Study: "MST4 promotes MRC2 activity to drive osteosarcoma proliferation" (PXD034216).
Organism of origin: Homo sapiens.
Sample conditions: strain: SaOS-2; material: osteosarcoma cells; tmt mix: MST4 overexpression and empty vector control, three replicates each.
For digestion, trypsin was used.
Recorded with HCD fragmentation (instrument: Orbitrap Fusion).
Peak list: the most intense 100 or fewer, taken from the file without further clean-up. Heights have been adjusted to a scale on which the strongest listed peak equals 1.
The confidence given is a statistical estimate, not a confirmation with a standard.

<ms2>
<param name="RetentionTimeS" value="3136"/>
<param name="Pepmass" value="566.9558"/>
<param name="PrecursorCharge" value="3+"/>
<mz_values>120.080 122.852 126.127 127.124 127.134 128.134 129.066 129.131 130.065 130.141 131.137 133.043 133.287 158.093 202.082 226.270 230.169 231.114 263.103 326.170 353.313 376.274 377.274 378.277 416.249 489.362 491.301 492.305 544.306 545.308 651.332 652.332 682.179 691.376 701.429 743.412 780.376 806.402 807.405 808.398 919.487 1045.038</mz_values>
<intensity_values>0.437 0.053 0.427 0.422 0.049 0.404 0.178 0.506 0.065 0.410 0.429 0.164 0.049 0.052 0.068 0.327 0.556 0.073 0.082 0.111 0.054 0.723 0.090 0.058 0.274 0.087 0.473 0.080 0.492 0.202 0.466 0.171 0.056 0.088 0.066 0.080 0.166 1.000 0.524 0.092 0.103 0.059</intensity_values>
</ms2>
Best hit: (+229.16)-WQFDIEC(+57.02)DK(+229.16)
Certainty: 99%
Not ruled out: none in contention
Theoretical neutral mass: 1697.8489 Da
Mass error: -2.0 ppm
Matched intensity: 86%
Cleavages seen: 8 of 8
From protein: Mitotic spindle assembly checkpoint protein MAD2A (MAD2L1, Q13257)
Residues: 100-108
Protein's organism: Homo sapiens
Precursor neutral mass: 1697.846 Da
Residues the ladder does not order: none
Peak labels: 376.27 is y1 | 491.30 is y2 | 651.33 is y3 | 326.17 is y3^2 | 780.38 is y4 | 416.25 is b1 | 544.31 is b2 | 691.38 is b3 | 806.40 is b4 | 919.49 is b5 | 263.10 is internal FD | 120.08 is imm(F) | 133.04 is imm(C(cam)) | 230.17 is tag ion | 126.13 is reporter | 127.12 is reporter | 127.13 is reporter | 128.13 is reporter | 129.13 is reporter | 130.14 is reporter | 131.14 is reporter | 377.27 is y1 isotope | 492.31 is y2 isotope | 545.31 is b2 isotope | 652.33 is y3 isotope | 807.41 is b4 isotope